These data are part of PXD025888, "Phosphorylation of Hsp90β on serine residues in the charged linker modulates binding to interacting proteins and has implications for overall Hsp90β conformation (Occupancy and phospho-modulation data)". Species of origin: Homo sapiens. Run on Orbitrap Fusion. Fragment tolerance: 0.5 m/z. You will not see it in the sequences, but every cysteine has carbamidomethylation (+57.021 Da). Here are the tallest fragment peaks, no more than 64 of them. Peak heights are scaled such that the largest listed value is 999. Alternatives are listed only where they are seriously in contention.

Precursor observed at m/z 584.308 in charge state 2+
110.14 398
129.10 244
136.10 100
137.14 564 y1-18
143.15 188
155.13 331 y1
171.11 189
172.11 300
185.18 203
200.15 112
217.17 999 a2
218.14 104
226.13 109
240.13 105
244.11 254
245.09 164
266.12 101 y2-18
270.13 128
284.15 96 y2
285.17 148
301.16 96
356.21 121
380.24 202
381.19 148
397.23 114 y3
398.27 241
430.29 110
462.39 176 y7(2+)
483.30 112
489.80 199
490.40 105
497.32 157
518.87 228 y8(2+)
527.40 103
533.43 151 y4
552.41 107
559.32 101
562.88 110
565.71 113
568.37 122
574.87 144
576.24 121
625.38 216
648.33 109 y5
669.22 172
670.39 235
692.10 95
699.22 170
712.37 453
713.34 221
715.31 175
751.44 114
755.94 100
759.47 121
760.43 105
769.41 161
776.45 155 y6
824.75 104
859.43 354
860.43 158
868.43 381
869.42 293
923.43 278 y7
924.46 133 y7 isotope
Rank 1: MIM(+15.99)QDK(+8.01)LEK(+8.01)
How sure: 99%
PTMs: oxidation on M3, a heavy SILAC label on K6 and a heavy SILAC label on K9 | Elemental formula: C36[13C]12H86N8[15N]4O16S2 | Calculated mass: 1166.6010 Da | Intensity explained: 28% | Observed mass: 1166.601 Da | Order not fixed by the main ion series: none